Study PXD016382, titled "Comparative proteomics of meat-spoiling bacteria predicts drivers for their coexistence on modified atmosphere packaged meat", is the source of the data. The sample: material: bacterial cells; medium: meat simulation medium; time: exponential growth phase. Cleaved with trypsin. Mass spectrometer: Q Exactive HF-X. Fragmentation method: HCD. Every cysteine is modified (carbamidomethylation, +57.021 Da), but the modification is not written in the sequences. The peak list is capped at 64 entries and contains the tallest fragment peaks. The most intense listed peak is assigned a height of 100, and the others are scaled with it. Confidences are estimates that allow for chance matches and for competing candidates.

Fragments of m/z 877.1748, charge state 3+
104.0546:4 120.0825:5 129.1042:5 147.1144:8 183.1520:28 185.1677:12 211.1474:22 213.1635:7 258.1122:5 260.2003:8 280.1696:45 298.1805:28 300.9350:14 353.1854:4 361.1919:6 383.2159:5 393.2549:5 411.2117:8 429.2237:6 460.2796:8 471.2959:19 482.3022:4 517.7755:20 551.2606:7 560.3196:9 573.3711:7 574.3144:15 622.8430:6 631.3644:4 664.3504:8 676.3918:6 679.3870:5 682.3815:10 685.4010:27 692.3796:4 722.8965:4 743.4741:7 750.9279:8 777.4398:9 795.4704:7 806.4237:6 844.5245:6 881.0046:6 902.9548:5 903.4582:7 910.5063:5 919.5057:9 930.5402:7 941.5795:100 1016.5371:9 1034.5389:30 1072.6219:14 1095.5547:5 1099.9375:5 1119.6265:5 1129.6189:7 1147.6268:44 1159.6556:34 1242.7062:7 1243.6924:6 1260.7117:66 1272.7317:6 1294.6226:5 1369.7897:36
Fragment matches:
  147.11 y1 +K
  260.20 y2 +I
  460.28 y4 +AE
  573.37 y5 +I
  743.47 y7 +GI
  844.52 y8 +T
  941.58 y9 +P
  471.30 y9 2+
  1072.62 y10 +M
  1159.66 y11 +S
  1272.73 y12 +L
  1369.79 y13 +P
  685.40 y13 2+
  258.11 b2 +EQ
  692.38 b6
  806.42 b7 +N
  919.51 b8 +I
  1034.54 b9 +D
  517.78 b9 2+
  1147.63 b10 +I
  574.31 b10 2+
  1260.71 b11 +L
  679.39 b12 2+ +P
  129.10 y1-H2O
  676.39 y13-H2O 2+
  353.19 b3-H2O
  1016.54 b9-H2O
  1129.62 b10-H2O
  1242.71 b11-H2O
  1243.69 b11-NH3
  1119.63 a10
  183.15 internal-LP-CO
  211.15 internal-LP
  280.17 internal-PLS-H2O
  298.18 internal-PLS
  429.22 internal-PLSM
  482.30 internal-PTGII
  104.05 Imm-M
First choice: EQLIAHNIDILPLSMPTGIIAEIK [near certain]
PTMs: none | Calculated mass: 2628.4561 Da | Precursor mass error: +17.7 ppm | Order taken from the database: E1-Q2, L3-H6, G18-I19, A21-E22